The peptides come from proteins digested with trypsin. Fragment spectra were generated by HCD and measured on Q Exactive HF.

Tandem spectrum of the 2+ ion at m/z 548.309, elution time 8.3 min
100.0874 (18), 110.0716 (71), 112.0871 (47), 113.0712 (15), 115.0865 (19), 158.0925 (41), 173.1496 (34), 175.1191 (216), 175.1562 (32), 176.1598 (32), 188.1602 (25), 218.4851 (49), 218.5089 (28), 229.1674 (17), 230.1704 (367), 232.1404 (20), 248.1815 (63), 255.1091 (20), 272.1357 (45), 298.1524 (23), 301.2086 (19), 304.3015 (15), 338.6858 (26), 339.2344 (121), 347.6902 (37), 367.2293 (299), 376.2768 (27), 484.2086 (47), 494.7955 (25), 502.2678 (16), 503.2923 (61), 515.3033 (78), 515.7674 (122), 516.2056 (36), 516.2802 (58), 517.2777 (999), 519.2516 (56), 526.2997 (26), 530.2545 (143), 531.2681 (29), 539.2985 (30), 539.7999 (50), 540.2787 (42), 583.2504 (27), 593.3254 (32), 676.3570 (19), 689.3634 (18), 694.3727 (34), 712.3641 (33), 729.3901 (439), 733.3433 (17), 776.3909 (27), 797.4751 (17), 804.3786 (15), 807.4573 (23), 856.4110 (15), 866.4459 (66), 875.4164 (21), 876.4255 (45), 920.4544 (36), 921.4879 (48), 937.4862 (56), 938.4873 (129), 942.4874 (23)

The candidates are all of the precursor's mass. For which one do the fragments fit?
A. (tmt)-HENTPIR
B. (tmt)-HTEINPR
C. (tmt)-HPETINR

Choose C, (tmt)-HPETINR. Count of matched b and y ions: 4 for A, 4 for B and 8 for C.

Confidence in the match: fairly confident
Fragment annotation: 175.1191 (y1) | 503.2923 (y4) | 729.3901 (y6) | 367.2293 (b1) | 593.3254 (b3) | 694.3727 (b4) | 347.6902 (b4^2) | 807.4573 (b5) | 158.0925 (y1-17) | 272.1357 (y2-17) | 712.3641 (y6-17) | 676.3570 (b4-18) | 338.6858 (b4-18^2) | 339.2344 (a1) | 539.2985 (prec-18^2) | 539.7999 (prec-17^2) | 110.0716 (immonium H) | 112.0871 (immonium R-17) | 230.1704 (whole tag)